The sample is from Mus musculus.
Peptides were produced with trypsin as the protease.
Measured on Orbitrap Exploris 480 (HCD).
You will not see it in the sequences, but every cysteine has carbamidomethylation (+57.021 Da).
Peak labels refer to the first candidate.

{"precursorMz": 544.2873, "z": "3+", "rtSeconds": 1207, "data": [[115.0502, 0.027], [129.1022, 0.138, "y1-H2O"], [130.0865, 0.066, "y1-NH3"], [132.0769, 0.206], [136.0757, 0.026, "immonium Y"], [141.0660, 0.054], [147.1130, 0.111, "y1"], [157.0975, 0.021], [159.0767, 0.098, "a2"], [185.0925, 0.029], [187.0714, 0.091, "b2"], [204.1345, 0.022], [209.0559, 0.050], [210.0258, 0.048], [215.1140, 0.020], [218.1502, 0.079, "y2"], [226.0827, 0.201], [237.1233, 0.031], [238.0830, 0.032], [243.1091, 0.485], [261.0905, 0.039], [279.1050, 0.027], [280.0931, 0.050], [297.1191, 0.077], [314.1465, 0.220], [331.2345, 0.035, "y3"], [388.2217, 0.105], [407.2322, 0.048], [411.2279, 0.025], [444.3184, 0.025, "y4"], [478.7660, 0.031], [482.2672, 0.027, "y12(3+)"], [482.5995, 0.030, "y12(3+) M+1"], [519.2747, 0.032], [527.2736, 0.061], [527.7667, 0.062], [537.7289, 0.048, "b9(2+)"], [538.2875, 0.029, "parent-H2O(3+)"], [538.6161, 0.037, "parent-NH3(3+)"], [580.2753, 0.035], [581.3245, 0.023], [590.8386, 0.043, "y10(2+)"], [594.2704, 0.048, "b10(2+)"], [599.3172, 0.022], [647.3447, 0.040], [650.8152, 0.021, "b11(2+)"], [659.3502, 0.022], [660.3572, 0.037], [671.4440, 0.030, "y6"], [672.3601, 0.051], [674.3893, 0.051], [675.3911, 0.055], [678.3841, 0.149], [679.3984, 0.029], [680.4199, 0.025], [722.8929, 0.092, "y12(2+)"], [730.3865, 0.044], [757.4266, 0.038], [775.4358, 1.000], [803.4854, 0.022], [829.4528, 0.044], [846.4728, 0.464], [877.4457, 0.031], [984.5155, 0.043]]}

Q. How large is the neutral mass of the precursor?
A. 1629.840 Da. Working: subtract the proton mass 1.00728 from the m/z, then multiply by 3.

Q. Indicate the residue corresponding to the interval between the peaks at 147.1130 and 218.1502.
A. The interval measures 71.0372 and matches alanine (A), residue mass 71.0371.

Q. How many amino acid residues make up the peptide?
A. Residues: 14.

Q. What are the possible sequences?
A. GETYKDHENIIIAK
Est. probability: 0.99